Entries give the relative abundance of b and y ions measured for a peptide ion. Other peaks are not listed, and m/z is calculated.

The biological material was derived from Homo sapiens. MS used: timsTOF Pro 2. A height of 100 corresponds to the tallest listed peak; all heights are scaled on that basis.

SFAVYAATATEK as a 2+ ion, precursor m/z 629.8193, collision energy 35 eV
235.108 28 "b2"
306.145 52 "b3"
377.203 44 "y3"
405.213 38 "b4"
448.240 28 "y4"
549.288 22 "y5"
568.277 8 "b5"
620.325 22 "y6"
639.314 19 "b6"
691.362 55 "y7"
854.425 100 "y8"
953.494 28 "y9"
1024.531 15 "y10"

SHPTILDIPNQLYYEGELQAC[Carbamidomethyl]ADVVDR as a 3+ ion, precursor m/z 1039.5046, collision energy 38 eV
290.146 48 "y2"
389.214 91 "y3"
417.692 67 "y7++"
453.211 57 "y8++"
488.283 28 "y4"
517.240 51 "y9++"
536.283 11 "b5"
573.782 42 "y10++"
603.310 31 "y5"
608.820 82 "b11++"
649.367 49 "b6"
665.362 52 "b12++"
666.814 46 "y12++"
674.347 61 "y6"
731.336 48 "y13++"
746.893 66 "b13++"
764.394 73 "b7"
812.867 27 "y14++"
828.425 53 "b14++"
834.377 74 "y7"
877.478 82 "b8"
892.946 100 "b15++"
894.399 66 "y15++"
905.415 60 "y8"
921.457 44 "b16++"
985.978 24 "b17++"
1033.473 17 "y9"
1042.520 40 "b18++"
1106.550 23 "b19++"
1120.518 51 "y19++"
1142.068 39 "b20++"
1146.557 33 "y10"
1216.632 52 "b11"
1234.574 39 "y21++"
1257.602 56 "b22++"
1315.116 24 "b23++"
1329.716 13 "b12"
1332.621 26 "y12"
1624.727 11 "y14"

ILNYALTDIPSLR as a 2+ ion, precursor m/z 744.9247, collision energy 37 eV
227.175 33 "b2"
288.203 36 "y2"
341.218 57 "b3"
375.235 33 "y3"
472.288 55 "y4"
504.282 30 "b4"
575.319 47 "b5"
585.372 78 "y5"
688.403 44 "b6"
700.399 38 "y6"
789.451 16 "b7"
801.446 42 "y7"
904.477 24 "b8"
914.531 100 "y8"
985.568 26 "y9"
1017.562 9 "b9"
1148.631 23 "y10"
1262.674 25 "y11"

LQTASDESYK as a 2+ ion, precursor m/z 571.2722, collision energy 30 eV
242.150 37 "b2"
310.176 38 "y2"
397.208 71 "y3"
414.235 66 "b4"
526.251 62 "y4"
641.278 17 "y5"
728.310 89 "y6"
799.347 55 "y7"
900.395 100 "y8"

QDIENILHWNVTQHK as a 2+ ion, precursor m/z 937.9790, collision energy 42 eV
284.172 100 "y2"
513.278 81 "y4"
612.346 26 "y5"
713.346 36 "b6"
726.389 26 "y6"
912.469 67 "y7"

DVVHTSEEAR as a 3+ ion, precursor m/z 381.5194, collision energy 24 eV
215.103 14 "b2"
246.156 34 "y2"
296.140 29 "y5++"
375.199 57 "y3"
415.194 59 "y7++"
451.230 29 "b4"
464.728 30 "y8++"
504.241 29 "y4"
591.273 53 "y5"
639.310 24 "b6"
692.321 100 "y6"
768.352 11 "b7"
829.380 28 "y7"
928.448 17 "y8"

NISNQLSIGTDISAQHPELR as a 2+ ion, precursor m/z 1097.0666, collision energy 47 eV
315.166 58 "b3"
429.209 100 "b4"
514.298 42 "y4"
557.268 58 "b5"
651.357 87 "y5"
670.352 46 "b6"
757.384 92 "b7"
850.453 38 "y7"
870.468 73 "b8"
937.485 48 "y8"
1050.569 40 "y9"
1165.596 52 "y10"
1323.665 27 "y12"
1523.781 44 "y14"

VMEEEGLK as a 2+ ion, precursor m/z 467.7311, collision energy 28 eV
260.197 57 "y2"
317.218 32 "y3"
360.159 37 "b3"
446.261 81 "y4"
575.304 41 "y5"
704.346 100 "y6"
835.387 81 "y7"

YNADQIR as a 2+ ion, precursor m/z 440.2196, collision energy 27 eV
278.114 57 "b2"
288.203 45 "y2"
416.262 63 "y3"
531.289 100 "y4"
592.236 12 "b5"
602.326 93 "y5"
716.369 66 "y6"

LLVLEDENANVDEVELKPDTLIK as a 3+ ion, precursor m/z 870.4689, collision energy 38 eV
227.175 37 "b2"
326.244 46 "b3"
439.328 14 "b4"
474.329 49 "y4"
568.370 34 "b5"
683.397 67 "b6"
686.408 48 "y6"
700.388 59 "y12++"
749.922 27 "y13++"
806.943 76 "y14++"
814.503 61 "y7"
842.462 100 "y15++"
899.483 97 "y16++"
964.005 13 "y17++"
1021.518 61 "y18++"
1056.630 44 "y9"
1086.039 37 "y19++"
1142.581 35 "y20++"
1155.698 59 "y10"
1192.116 42 "y21++"

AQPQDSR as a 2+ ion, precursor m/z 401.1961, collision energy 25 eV
262.151 27 "y2"
377.178 15 "y3"
505.237 62 "y4"
602.289 100 "y5"
627.273 12 "b6"

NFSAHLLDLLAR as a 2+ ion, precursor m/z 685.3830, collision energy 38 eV
246.156 46 "y2"
262.119 42 "b2"
349.151 87 "b3"
359.240 9 "y3"
472.324 100 "y4"
557.247 61 "b5"
587.351 63 "y5"
670.331 24 "b6"
700.435 83 "y6"
783.415 19 "b7"
813.519 68 "y7"
950.578 52 "y8"
1011.526 8 "b9"
1021.615 39 "y9"
1108.647 7 "y10"

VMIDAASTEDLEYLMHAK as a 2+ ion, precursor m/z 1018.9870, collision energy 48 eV
231.116 57 "b2"
344.200 63 "b3"
355.209 83 "y3"
459.227 52 "b4"
486.249 100 "y4"
530.264 52 "b5"
599.333 57 "y5"
601.301 43 "b6"
688.333 96 "b7"
762.397 100 "y6"
891.439 59 "y7"
1004.523 63 "y8"
1033.451 74 "b10"
1119.550 80 "y9"

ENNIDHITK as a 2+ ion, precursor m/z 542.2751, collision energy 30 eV
244.093 28 "b2"
248.160 36 "y2"
358.136 100 "b3"
361.245 67 "y3"
471.220 20 "b4"
498.303 54 "y4"
586.247 7 "b5"
613.330 63 "y5"
723.306 31 "b6"
726.414 62 "y6"
836.390 7 "b7"
840.457 97 "y7"
954.500 7 "y8"